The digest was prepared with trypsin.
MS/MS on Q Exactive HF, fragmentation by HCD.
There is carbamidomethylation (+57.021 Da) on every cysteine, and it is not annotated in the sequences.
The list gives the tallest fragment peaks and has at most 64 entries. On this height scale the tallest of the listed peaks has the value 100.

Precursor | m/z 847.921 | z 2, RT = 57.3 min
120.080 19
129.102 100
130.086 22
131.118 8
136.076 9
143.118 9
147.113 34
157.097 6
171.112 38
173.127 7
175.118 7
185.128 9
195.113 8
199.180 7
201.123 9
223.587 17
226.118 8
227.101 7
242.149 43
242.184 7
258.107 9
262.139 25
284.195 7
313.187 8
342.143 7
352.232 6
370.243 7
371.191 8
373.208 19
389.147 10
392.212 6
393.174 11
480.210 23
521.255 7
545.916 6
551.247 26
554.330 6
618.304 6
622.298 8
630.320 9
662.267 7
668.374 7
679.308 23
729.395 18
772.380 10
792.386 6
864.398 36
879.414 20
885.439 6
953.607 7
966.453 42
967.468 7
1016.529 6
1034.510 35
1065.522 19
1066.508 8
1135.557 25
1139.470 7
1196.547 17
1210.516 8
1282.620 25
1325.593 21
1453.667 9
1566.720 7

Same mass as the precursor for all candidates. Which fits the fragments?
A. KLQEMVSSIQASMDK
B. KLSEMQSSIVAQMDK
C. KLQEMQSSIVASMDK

Selected: A, KLQEMVSSIQASMDK. Series b and y, matched ions: 19 for A, 6 for B and 13 for C.

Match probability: 0.99
Identified fragments:
| m/z | ion |
|---|---|
| 147.113 | y1 |
| 262.139 | y2 |
| 393.174 | y3 |
| 480.210 | y4 |
| 551.247 | y5 |
| 679.308 | y6 |
| 792.386 | y7 |
| 879.414 | y8 |
| 966.453 | y9 |
| 1065.522 | y10 |
| 1196.547 | y11 |
| 1325.593 | y12 |
| 1453.667 | y13 |
| 1566.720 | y14 |
| 242.184 | b2 |
| 370.243 | b3 |
| 630.320 | b5 |
| 729.395 | b6 |
| 1016.529 | b9 |
| 129.102 | y1-H2O |
| 130.086 | y1-NH3 |
| 662.267 | y6-NH3 |
| 352.232 | b3-H2O |
| 885.439 | b8-H2O |
| 313.187 | int IQA |
| 371.191 | int LQE |
| 389.147 | int QEM |